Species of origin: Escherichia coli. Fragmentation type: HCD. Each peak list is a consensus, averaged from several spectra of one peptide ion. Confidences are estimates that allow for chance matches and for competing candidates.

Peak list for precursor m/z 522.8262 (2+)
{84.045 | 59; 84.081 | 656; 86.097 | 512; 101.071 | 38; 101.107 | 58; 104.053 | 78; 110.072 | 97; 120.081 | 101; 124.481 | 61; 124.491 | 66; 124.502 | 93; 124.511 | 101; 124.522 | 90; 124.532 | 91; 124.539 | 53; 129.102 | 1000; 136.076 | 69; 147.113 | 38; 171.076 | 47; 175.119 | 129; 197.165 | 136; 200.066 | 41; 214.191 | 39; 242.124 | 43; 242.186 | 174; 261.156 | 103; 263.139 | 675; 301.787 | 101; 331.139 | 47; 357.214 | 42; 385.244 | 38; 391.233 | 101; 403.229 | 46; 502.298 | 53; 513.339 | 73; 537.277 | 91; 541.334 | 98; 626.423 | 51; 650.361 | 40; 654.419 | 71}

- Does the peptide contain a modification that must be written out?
  No modification to report.

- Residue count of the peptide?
  The peptide has 9 residues.

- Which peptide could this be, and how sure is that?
  KIDAIIKPF [0.99]

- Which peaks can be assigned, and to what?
  84.081 -> immonium K-NH3; 86.097 -> immonium L/I; 101.107 -> a1; 120.081 -> immonium F; 214.191 -> a2; 242.186 -> b2; 263.139 -> y2; 357.214 -> b3; 391.233 -> y3; 513.339 -> a5; 541.334 -> b5; 626.423 -> a6; 654.419 -> b6

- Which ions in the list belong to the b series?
  b2, b3, b5 and b6.

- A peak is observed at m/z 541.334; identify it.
  The peak at m/z 541.334 is the ion b5, which here means the first 5 residues (KIDAI), charge 1+.

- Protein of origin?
  Nitrogen regulatory protein P-II 1 (glnB, P0A9Z1), residues 3 to 11.